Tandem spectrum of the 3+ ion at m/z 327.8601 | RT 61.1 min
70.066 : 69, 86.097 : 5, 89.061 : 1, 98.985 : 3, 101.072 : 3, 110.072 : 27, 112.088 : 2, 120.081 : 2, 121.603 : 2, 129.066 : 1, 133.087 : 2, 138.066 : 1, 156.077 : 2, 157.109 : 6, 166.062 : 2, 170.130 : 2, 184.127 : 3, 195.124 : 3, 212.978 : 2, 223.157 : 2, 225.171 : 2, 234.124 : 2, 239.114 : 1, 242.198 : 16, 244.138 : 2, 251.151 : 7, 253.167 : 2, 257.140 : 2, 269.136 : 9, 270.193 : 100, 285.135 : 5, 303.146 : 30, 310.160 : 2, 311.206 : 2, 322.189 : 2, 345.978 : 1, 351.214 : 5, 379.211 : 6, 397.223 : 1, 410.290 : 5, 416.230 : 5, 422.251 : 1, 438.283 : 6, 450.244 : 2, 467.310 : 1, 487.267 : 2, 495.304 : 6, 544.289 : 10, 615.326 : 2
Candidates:
- RLPAGAIHF, secure, 99%
Modified residues: none
Monoisotopic mass: 980.5556 Da
Error: +2.9 ppm
Intensity explained: 85%
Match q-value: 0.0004
Precursor neutral mass: 980.558 Da
Order not shown by the fragments: R1-L2, H8-F9
Ions assigned: [(270.193, "b2"), (70.066, "P immonium"), (303.146, "y2"), (110.072, "H immonium"), (242.198, "a2"), (544.289, "y5"), (251.151, "internal-IH"), (495.304, "b5"), (438.283, "b4"), (379.211, "internal-GAIH"), (416.230, "y3"), (86.097, "L/I immonium"), (285.135, "y2-H2O"), (410.290, "a4"), (184.127, "b3²⁺"), (101.072, "internal-AG-CO"), (615.326, "y6"), (253.167, "b2-NH3"), (120.081, "F immonium"), (487.267, "y4"), (244.138, "y4²⁺"), (112.088, "R-NH3 immonium"), (322.189, "internal-AIH"), (223.157, "internal-IH-CO"), (467.310, "a5"), (129.066, "internal-AG")]

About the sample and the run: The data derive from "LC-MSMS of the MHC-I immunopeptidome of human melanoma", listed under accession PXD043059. Derived from Homo sapiens. Experimental condition: extract: MHC class I immunoprecipitated peptides. No protease was used to prepare these peptides. Data acquired on orbitrap.